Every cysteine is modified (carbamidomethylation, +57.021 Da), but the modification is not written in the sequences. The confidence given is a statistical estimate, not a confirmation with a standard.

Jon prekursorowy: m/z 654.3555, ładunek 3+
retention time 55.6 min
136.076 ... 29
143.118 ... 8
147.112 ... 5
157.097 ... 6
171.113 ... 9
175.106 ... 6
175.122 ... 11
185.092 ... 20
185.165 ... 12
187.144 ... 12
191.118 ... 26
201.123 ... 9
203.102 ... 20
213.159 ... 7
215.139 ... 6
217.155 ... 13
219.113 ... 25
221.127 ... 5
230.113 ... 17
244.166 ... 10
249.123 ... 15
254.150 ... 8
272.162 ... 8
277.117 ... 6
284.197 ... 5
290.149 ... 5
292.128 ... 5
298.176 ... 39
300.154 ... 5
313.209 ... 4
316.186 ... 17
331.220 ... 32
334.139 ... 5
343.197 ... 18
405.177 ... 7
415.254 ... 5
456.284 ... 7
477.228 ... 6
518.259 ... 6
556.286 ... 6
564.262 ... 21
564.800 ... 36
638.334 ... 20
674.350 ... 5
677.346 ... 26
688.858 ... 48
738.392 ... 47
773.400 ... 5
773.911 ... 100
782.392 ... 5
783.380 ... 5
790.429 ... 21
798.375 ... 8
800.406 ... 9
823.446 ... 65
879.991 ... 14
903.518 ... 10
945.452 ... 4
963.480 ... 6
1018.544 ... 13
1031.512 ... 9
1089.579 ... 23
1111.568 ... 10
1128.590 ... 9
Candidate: TTIVAVTFPGGVIMAGDRR
P(correct): 99%
Close rivals: none
Theoretical neutral mass: 1960.0564 Da
Explained intensity: 61%
Backbone bonds with an ion: 8 of 18
Organism: Frankia alni
Peptide ends: one end was not made by the enzyme
Stretches of unproven order: P9-D17
Peak annotations: 143.118: internal VA-CO, 157.097: internal GV, 171.113: internal VA, 175.106: a2, 185.092: b2-H2O, 185.165: internal IV-CO, 187.144: internal TI-CO, 201.123: internal VT, 203.102: b2, 213.159: internal IV, 215.139: internal TI, 221.127: internal TF-CO, 249.123: internal TF, 254.150: internal AVT-H2O, 272.162: internal AVT, 284.197: internal IVA, 298.176: b3-H2O, 313.209: y2-H2O, 316.186: b3, 331.220: y2, 415.254: b4, 564.800: y11++, 638.334: y12++, 688.858: y13++, 738.392: y14++, 773.911: y15++, 823.446: y16++, 879.991: y17++, 1111.568: y11-NH3, 1128.590: y11

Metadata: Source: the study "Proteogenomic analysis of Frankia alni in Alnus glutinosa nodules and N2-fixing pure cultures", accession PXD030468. Sample: Frankia alni. The sample: strain: ACN14a. Digestion was done with trypsin. Spectra from Q Exactive HF.